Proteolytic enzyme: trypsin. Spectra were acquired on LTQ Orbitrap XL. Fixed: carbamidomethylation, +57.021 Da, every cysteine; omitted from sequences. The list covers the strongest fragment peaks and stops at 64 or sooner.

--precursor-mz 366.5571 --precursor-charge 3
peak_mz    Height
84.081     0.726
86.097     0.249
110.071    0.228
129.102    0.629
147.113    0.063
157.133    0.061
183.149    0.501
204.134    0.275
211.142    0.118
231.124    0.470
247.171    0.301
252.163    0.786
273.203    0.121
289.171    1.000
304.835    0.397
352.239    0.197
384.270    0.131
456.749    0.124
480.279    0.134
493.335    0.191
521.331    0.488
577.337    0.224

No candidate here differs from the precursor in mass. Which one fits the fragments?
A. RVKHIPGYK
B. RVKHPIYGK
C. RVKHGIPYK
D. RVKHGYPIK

RVKHPIYGK (B).

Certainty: near certain
Labelled peaks: 289.171 is y5++, 252.163 is b4-H2O++, 84.081 is imm(K-NH3), 129.102 is y1-H2O, 183.149 is internal PI-CO, 521.331 is b4, 204.134 is y2, 86.097 is imm(L/I), 110.071 is imm(H), 577.337 is y5, 493.335 is a4, 480.279 is y4, 384.270 is b3, 211.142 is internal PI, 147.113 is y1